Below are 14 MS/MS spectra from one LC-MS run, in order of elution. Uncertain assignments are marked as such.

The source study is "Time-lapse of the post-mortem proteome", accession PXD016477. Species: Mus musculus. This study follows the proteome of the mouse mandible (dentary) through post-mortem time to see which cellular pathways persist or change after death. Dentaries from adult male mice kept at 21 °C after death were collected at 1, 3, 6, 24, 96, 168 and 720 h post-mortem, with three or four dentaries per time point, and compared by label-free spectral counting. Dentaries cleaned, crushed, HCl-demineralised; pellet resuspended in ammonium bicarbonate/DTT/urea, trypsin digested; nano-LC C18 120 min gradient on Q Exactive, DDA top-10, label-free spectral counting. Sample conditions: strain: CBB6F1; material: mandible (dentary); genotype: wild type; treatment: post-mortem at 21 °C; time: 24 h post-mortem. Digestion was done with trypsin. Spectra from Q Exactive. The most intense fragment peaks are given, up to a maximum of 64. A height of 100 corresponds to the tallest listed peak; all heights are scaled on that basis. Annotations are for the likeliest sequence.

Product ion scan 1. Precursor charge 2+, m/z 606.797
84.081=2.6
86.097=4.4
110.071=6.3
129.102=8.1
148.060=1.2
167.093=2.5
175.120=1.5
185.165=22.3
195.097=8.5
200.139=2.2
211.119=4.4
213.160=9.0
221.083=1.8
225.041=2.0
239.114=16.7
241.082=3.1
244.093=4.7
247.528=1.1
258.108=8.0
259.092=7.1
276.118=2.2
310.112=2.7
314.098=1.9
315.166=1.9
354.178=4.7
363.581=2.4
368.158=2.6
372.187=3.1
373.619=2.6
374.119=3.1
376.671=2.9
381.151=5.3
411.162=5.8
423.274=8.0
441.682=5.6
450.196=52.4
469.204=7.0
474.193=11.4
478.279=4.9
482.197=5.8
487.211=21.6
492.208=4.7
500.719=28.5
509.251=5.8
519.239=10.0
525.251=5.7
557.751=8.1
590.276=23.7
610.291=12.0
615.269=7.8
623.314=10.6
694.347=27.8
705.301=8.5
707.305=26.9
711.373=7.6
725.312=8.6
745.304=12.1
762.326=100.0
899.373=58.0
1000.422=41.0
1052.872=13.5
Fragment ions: 762.326: y7; 899.373: y8; 450.196: y8²⁺; 1000.422: y9; 500.719: y9²⁺; 694.347: b7; 590.276: y5; 185.165: a2; 239.114: TH internal; 745.304: y7-NH3; 623.314: b6; 519.239: y4; 213.160: b2; 705.301: y6; 258.108: y2-H2O; 259.092: y2-NH3; 110.071: Imm-H; 411.162: THGD internal; 441.682: y8-NH3²⁺; 381.151: HGDA internal; 244.093: DQ internal; 492.208: y9-NH3²⁺; 211.119: TH-CO internal; 86.097: Imm-L/I; 374.119: y3-NH3; 372.187: KDQ internal; 310.112: HGD internal; 84.081: Imm-K-NH3; 200.139: AK internal; 276.118: y2; 315.166: DAK internal; 148.060: y1
Potential peptides:
1. VITHGDAKDQE: 99%
Share of listed intensity explained: 71% | Observed mass: 1211.579 Da | Order taken from the database: V1-I2, K8-D9

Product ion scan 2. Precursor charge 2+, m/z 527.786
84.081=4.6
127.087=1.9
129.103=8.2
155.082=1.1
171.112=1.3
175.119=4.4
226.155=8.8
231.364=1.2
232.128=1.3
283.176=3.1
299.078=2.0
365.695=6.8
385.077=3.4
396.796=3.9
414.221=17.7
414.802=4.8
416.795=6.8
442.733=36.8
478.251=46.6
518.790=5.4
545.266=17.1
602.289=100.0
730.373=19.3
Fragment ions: 602.289: y6; 478.251: y10²⁺; 442.733: y9²⁺; 414.221: y8²⁺; 545.266: y5; 226.155: PK internal; 365.695: y7²⁺; 84.081: Imm-K-NH3; 175.119: y1; 283.176: GPK internal; 127.087: GP-CO internal; 171.112: b2; 155.082: GP internal
Potential peptides:
1. VAGPKGPSGER: 99%
Share of listed intensity explained: 82% | From protein: Collagen alpha-1(I) chain (Col1a1, P11087) | Observed mass: 1053.557 Da | Order taken from the database: P7-E10

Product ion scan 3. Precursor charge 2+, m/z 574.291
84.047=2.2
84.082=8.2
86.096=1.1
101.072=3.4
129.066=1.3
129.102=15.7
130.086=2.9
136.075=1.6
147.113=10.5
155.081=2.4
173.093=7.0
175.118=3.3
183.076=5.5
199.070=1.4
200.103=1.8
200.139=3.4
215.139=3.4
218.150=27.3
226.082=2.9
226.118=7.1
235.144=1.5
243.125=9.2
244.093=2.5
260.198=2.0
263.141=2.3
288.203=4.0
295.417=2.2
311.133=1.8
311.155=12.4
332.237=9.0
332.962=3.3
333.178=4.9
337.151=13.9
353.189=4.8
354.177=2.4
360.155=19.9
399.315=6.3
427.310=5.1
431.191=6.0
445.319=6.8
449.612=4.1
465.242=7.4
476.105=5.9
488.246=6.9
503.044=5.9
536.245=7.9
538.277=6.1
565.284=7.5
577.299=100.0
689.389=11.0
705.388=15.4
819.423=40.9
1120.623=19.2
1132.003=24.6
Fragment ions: 577.299: y5; 218.150: y2; 360.155: PFD internal; 129.102: y1-H2O; 705.388: y6; 147.113: y1; 84.082: Imm-K-NH3; 565.284: p-H2O²⁺; 465.242: y8-H2O²⁺; 173.093: a2; 431.191: PFDA internal; 183.076: b2-H2O; 333.178: y3; 200.139: y2-H2O; 101.072: Imm-Q; 130.086: y1-NH3; 311.133: b3-H2O; 200.103: AQ internal
Potential peptides:
1. EAQNKPFDAK: 99%
Share of listed intensity explained: 50% | Observed mass: 1146.567 Da | Order taken from the database: E1-N4, P6-F7

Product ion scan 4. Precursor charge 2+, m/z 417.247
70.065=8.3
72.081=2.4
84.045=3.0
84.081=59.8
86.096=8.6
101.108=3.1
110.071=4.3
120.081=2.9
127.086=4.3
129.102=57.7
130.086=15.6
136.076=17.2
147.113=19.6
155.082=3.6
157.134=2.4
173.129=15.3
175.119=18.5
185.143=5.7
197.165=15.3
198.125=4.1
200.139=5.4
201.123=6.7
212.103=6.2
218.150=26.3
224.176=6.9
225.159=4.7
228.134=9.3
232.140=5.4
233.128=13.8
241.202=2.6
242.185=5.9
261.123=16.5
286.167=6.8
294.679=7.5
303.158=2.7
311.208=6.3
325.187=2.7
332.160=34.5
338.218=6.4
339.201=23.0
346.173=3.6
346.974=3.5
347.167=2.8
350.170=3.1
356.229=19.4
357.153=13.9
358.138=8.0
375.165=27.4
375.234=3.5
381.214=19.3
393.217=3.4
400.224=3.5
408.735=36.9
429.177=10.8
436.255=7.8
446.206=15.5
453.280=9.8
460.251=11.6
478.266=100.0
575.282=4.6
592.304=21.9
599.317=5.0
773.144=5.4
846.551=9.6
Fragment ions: 478.266: y4; 84.081: Imm-K-NH3; 129.102: y1-H2O; 408.735: p-NH3²⁺; 332.160: PYA internal; 375.165: NPY internal; 218.150: y2; 339.201: b3-NH3; 592.304: y5; 147.113: y1; 356.229: b3; 381.214: y3; 136.076: Imm-Y; 261.123: PY internal; 130.086: y1-NH3; 446.206: NPYA internal; 233.128: PY-CO internal; 453.280: b4; 228.134: LN internal; 86.096: Imm-L/I; 70.065: Imm-P; 436.255: b4-NH3; 224.176: b2-H2O; 201.123: y2-NH3; 338.218: b3-H2O; 212.103: NP internal; 242.185: b2; 200.139: y2-H2O; 599.317: b5-NH3; 225.159: b2-NH3; 575.282: y5-NH3; 101.108: a1; 325.187: LNP internal
Potential peptides:
1. KLNPYAK: 99%
Share of listed intensity explained: 76% | From protein: Large ribosomal subunit protein uL4 (Rpl4, Q9D8E6) | Observed mass: 832.479 Da | Order taken from the database: K1-L2

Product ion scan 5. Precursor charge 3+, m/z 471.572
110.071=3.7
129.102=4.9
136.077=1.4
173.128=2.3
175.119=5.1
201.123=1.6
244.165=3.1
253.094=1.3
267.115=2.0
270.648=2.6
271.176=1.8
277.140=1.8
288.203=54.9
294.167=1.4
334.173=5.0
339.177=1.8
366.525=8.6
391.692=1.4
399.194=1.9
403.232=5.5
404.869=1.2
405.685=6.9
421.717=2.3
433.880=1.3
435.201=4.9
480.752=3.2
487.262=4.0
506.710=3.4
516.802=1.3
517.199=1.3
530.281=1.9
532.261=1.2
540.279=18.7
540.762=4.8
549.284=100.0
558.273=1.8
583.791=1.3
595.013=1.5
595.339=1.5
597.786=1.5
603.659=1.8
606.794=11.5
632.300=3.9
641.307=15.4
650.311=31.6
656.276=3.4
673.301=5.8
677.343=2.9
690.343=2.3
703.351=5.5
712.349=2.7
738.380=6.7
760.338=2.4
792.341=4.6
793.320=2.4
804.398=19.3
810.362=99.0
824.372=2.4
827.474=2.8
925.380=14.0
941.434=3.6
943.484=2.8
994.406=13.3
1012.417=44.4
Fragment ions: 549.284: y8²⁺; 288.203: y2; 650.311: y10²⁺; 804.398: y6; 641.307: y10-H2O²⁺; 606.794: y9²⁺; 366.525: y8³⁺; 703.351: y5; 403.232: y3; 175.119: y1; 435.201: b4-H2O; 110.071: Imm-H; 480.752: y7²⁺; 270.648: y4²⁺; 173.128: a2; 271.176: y2-NH3; 201.123: b2; 597.786: y9-H2O²⁺; 136.077: Imm-Y; 294.167: HR internal; 517.199: TYHD internal; 253.094: DH internal; 433.880: y10³⁺; 404.869: y9³⁺
Potential peptides:
1. LSDHRTYHDLR: 99%
Share of listed intensity explained: 49% | From protein: Alpha-2-HS-glycoprotein (Ahsg, P29699) | Observed mass: 1411.694 Da | Order taken from the database: none

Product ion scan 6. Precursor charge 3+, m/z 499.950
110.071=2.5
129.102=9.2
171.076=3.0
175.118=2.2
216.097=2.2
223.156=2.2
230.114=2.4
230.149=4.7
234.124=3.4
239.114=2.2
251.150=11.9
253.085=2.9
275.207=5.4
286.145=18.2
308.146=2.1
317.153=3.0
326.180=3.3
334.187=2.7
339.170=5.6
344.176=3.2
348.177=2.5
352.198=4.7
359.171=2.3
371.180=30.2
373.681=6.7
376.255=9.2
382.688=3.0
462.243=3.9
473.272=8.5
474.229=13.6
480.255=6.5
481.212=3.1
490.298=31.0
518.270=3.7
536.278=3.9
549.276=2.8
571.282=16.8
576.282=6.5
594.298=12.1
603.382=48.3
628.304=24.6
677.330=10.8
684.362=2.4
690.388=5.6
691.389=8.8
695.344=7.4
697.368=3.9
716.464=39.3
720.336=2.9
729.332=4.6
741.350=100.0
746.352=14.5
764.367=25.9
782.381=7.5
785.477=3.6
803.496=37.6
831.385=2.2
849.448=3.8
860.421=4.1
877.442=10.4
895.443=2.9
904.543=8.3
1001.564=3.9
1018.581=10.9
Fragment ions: 603.382: y5; 716.464: y6; 803.496: y7; 490.298: y4; 764.367: b7-H2O; 594.298: b5; 251.150: b2; 1018.581: y9; 677.330: b6-H2O; 877.442: b8-H2O; 376.255: y3; 129.102: y1-H2O; 473.272: y4-NH3; 904.543: y8; 782.381: b7; 695.344: b6; 576.282: b5-H2O; 480.255: b4; 339.170: b6-H2O²⁺; 275.207: y2; 352.198: b3; 230.149: TK internal; 462.243: b4-H2O; 1001.564: y9-NH3; 481.212: HTQN internal; 382.688: b7-H2O²⁺; 334.187: b3-H2O; 110.071: Imm-H; 348.177: b6²⁺; 684.362: y12-NH3²⁺; 230.114: TQ internal; 216.097: NT internal; 239.114: HT internal; 223.156: a2
Potential peptides:
1. LHTQNTSLINTKK: 99%
Share of listed intensity explained: 54% | Observed mass: 1496.828 Da | Order taken from the database: L1-H2

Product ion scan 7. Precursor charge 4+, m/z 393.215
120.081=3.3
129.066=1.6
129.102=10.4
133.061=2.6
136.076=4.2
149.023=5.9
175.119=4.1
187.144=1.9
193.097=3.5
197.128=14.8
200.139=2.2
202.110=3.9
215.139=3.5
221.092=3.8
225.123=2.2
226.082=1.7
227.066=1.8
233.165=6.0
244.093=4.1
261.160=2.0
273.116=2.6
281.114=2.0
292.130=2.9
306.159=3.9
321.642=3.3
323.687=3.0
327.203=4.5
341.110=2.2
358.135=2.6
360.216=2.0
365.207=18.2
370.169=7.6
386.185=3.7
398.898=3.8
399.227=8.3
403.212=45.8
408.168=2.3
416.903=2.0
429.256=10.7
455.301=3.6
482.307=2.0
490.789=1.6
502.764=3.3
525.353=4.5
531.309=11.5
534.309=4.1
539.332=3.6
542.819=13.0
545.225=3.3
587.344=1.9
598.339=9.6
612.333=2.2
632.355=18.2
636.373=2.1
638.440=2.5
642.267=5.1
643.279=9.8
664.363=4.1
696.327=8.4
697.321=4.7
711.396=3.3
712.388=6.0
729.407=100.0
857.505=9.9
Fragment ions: 729.407: y6; 403.212: y3; 365.207: y6²⁺; 632.355: y5; 542.819: y9²⁺; 531.309: y4; 429.256: y7²⁺; 857.505: y7; 598.339: y10-NH3²⁺; 696.327: b6-NH3; 712.388: y6-NH3; 327.203: KPT internal; 175.119: y1; 664.363: y11²⁺; 534.309: y9-NH3²⁺; 244.093: DQ internal; 202.110: y3²⁺; 306.159: y2; 386.185: y3-NH3; 455.301: KPTK internal; 215.139: a2; 711.396: y6-H2O; 358.135: DQN internal; 225.123: b2-H2O
Potential peptides:
1. ELDQNLKPTKPMR: 99%
Share of listed intensity explained: 66% | From protein: Phosphoglycerate mutase 2 (Pgam2, O70250) | Observed mass: 1568.831 Da | Order taken from the database: E1-L2, D3-Q4, N5-L6

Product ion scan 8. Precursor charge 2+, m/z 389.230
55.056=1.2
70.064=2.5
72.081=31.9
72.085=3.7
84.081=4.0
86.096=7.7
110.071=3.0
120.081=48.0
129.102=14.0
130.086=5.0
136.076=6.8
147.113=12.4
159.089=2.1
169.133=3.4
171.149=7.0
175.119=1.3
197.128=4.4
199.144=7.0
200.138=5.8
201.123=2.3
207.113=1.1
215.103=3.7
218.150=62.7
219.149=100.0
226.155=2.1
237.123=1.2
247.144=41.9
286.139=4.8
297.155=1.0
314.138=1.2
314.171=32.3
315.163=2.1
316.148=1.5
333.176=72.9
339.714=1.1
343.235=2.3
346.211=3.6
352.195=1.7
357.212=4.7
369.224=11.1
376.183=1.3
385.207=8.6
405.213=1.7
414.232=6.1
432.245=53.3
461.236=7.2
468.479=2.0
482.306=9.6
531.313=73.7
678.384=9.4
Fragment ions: 219.149: a2; 531.313: y5; 333.176: y3; 218.150: y2; 432.245: y4; 120.081: Imm-F; 247.144: b2; 314.171: VVD internal; 72.081: Imm-V; 129.102: y1-H2O; 147.113: y1; 678.384: y6; 385.207: VVDA internal; 461.236: FVVD internal; 171.149: VV-CO internal; 199.144: VV internal; 414.232: y4-H2O; 200.138: y2-H2O; 130.086: y1-NH3; 286.139: VDA internal; 84.081: Imm-K-NH3; 215.103: VD internal; 346.211: b3; 201.123: y2-NH3; 315.163: y3-H2O; 316.148: y3-NH3
Potential peptides:
1. VFVVDAK: 99%
Share of listed intensity explained: 89% | Observed mass: 776.445 Da | Order taken from the database: none

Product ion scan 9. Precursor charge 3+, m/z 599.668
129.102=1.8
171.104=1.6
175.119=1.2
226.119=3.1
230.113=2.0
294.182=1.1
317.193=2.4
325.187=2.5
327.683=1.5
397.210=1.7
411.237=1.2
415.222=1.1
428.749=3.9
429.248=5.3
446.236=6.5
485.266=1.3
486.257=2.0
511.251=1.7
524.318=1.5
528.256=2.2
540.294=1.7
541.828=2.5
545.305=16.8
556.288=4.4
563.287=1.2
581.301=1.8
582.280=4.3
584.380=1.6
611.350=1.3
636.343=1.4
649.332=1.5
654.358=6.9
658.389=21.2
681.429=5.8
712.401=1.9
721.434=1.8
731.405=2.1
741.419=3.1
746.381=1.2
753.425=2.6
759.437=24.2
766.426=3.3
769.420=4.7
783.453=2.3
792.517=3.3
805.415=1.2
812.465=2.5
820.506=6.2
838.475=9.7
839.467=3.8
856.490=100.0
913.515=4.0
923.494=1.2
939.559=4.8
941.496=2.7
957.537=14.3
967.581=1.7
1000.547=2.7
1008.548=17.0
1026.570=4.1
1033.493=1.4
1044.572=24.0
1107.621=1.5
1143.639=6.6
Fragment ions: 856.490: y8; 759.437: y7; 1044.572: y10; 658.389: y6; 545.305: y5; 957.537: y9; 838.475: y8-H2O; 654.358: b6; 1143.639: y11; 446.236: y4; 429.248: b4; 428.749: y8²⁺; 839.467: y8-NH3; 226.119: PQ internal; 741.419: y7-H2O; 753.425: b7; 325.187: PQV internal; 317.193: y3; 230.113: b2; 327.683: b6²⁺; 411.237: b4-H2O; 923.494: b9-H2O; 175.119: y1
Potential peptides:
1. TQKAPQVSTPTLVEAAR: 99%
Share of listed intensity explained: 70% | From protein: Albumin (Alb, P07724) | Observed mass: 1795.982 Da | Order taken from the database: T1-Q2, K3-A4, P5-Q6

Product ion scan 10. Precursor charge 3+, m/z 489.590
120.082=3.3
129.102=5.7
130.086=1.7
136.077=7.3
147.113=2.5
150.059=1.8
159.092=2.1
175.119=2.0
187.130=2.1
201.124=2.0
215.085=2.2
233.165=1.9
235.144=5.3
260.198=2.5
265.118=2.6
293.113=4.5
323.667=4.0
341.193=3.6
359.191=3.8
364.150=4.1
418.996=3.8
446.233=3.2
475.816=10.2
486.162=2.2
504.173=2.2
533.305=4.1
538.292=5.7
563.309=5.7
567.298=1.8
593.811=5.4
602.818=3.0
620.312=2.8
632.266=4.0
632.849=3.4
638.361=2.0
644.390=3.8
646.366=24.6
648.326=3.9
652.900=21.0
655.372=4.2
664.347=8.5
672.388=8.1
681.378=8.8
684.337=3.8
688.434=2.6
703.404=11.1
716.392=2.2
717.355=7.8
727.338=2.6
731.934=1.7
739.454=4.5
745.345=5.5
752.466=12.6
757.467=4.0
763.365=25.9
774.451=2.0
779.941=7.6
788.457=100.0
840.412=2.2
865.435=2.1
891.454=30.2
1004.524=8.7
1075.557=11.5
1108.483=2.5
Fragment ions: 891.454: y7; 763.365: y6; 1075.557: y9; 1004.524: y8; 136.077: Imm-Y; 538.292: y9²⁺; 129.102: y1-H2O; 745.345: y6-H2O; 593.811: y10-H2O²⁺; 235.144: a2; 364.150: YEA internal; 533.305: y4; 648.326: y5; 684.337: y11²⁺; 446.233: y7²⁺; 602.818: y10²⁺; 147.113: y1; 260.198: y2; 504.173: DDSW internal; 159.092: Imm-W; 130.086: y1-NH3
Potential peptides:
1. VYEALKDDSWLK: 99%
Share of listed intensity explained: 31% | From protein: Malate dehydrogenase, cytoplasmic (Mdh1, P14152) | Observed mass: 1465.748 Da | Order taken from the database: S9-W10

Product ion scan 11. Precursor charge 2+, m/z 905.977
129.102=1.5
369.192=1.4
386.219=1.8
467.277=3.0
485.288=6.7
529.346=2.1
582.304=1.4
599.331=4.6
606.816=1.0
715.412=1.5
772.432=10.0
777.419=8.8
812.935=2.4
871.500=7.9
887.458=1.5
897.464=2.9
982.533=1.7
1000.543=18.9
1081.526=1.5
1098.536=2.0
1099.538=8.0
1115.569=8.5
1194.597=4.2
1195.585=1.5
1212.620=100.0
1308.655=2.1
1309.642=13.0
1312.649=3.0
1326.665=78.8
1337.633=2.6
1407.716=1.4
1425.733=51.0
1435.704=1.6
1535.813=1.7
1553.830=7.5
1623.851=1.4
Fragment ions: 1099.538: y11; 1312.649: y13; 897.464: p-NH3²⁺; 1081.526: y11-H2O; 1195.585: y12-H2O; 887.458: y9
Potential peptides:
1. LWAKVNPDEVGGEALGR: 60%
Observed mass: 1809.939 Da

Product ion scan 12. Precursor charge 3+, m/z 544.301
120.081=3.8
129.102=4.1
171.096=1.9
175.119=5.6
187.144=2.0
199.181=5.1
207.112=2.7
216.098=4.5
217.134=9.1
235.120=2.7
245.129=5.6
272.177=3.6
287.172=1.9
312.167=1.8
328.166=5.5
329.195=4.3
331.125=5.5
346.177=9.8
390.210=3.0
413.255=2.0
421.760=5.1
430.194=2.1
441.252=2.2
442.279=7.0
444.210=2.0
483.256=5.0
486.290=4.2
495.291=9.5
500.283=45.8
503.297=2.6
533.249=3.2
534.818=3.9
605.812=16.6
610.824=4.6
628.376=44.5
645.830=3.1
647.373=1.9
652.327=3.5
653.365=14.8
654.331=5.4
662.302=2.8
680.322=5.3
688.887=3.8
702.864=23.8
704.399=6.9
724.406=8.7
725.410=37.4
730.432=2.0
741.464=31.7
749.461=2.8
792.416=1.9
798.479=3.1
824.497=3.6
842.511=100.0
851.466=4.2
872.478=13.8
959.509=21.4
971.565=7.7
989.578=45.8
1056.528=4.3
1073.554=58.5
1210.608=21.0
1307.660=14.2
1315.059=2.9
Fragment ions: 1073.554: y9; 725.410: y6; 702.864: y12²⁺; 959.509: y8; 1210.608: y10; 605.812: y10²⁺; 1307.660: y11; 872.478: y7; 442.279: y4; 175.119: y1; 654.331: y11²⁺; 199.181: a2; 1056.528: y9-NH3; 329.195: y3; 120.081: Imm-F; 272.177: y2; 533.249: PPHNS internal; 645.830: y11-NH3²⁺; 312.167: y3-NH3
Potential peptides:
1. LLPPHNSFPWIGPR: 99%
Share of listed intensity explained: 36% | From protein: Ameloblastin (Ambn, O55189) | Observed mass: 1629.881 Da | Order taken from the database: P9-W10

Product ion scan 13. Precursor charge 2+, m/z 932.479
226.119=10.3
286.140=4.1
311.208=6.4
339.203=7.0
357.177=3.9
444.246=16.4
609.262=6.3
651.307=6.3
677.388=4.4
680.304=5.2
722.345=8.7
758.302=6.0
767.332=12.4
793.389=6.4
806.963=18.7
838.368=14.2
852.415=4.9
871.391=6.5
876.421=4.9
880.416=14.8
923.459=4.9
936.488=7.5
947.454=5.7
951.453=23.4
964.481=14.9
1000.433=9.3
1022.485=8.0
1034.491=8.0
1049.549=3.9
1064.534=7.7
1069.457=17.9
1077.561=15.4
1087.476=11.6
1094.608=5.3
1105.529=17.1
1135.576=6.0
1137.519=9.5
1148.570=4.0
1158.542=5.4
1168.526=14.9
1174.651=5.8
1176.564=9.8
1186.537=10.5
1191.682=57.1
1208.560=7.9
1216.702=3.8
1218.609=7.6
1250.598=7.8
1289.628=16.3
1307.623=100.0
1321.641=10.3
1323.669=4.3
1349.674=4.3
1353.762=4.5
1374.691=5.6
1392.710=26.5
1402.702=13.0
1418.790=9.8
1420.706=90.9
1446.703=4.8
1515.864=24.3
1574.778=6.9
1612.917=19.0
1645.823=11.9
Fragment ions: 1307.623: b14; 1420.706: b15; 1392.710: a15; 444.246: y5; 1289.628: b14-H2O; 1077.561: b12; 964.481: b11; 1402.702: b15-H2O; 1645.823: b18; 226.119: PGA internal; 1218.609: y13-H2O; 936.488: a11; 339.203: LPGA internal; 1574.778: b17; 923.459: p-H2O²⁺; 1323.669: y14; 286.140: b3; 357.177: b4
Potential peptides:
1. VADALASAAGHLDDLPGALS: 90%
Share of listed intensity explained: 44% | From protein: Hemoglobin subunit alpha (Hba, P01942) | Observed mass: 1862.943 Da | Order taken from the database: V1-D3, L5-A6, S7-H11, P16-G17, L19-S20

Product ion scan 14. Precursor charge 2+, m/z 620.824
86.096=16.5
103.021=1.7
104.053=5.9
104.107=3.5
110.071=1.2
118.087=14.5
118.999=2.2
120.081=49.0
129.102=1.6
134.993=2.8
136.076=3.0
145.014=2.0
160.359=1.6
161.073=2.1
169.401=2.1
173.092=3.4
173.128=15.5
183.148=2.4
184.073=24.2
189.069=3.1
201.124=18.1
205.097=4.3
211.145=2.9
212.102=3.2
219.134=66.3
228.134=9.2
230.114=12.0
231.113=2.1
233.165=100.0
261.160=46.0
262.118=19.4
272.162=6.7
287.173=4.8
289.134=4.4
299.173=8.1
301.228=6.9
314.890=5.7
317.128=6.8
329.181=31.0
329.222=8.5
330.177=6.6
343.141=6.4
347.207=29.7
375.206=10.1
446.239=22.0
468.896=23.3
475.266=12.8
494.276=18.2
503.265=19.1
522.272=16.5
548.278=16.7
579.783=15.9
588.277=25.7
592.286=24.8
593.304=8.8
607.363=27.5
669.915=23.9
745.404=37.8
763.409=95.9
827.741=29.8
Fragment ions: 233.165: a2; 763.409: b8; 219.134: y2; 120.081: Imm-F; 261.160: b2; 745.404: b8-H2O; 329.181: y4-H2O; 588.277: y7-H2O; 262.118: FGG internal; 494.276: a5; 201.124: y2-H2O; 522.272: b5; 86.096: Imm-L/I; 118.087: y1; 230.114: GAT internal; 375.206: LFGG internal; 228.134: GGL internal; 299.173: GGLA internal; 317.128: AGMG internal; 272.162: y3-H2O; 104.053: Imm-M; 205.097: FG internal; 173.092: AT internal; 212.102: GAT-H2O internal; 189.069: GM internal
Potential peptides:
1. FLFGGLAGMGATV: 65%
Observed mass: 1239.633 Da